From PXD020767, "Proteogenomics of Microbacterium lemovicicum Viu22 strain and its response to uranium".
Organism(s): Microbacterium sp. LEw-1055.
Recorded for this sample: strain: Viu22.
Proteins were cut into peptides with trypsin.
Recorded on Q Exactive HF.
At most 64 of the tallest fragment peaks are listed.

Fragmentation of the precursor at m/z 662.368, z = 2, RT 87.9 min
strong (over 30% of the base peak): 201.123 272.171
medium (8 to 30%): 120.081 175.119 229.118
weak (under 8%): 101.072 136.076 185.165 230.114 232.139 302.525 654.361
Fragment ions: 101.072 (imm(Q)), 175.119 (y(1)), 201.123 (a(2)), 229.118 (b(2)), 230.114 (int(TQ)), 272.171 (y(2)), 654.361 (y(6))
Proposed sequence: DIVTQIGLPDPR (prob. 0.90)
PTMs: none | Monoisotopic mass: 1322.7194 Da | Backbone bonds with an ion: 4 of 11 | Observed mass: 1322.721 Da | Order taken from the database: D1-I2, V3-I6, G7-D10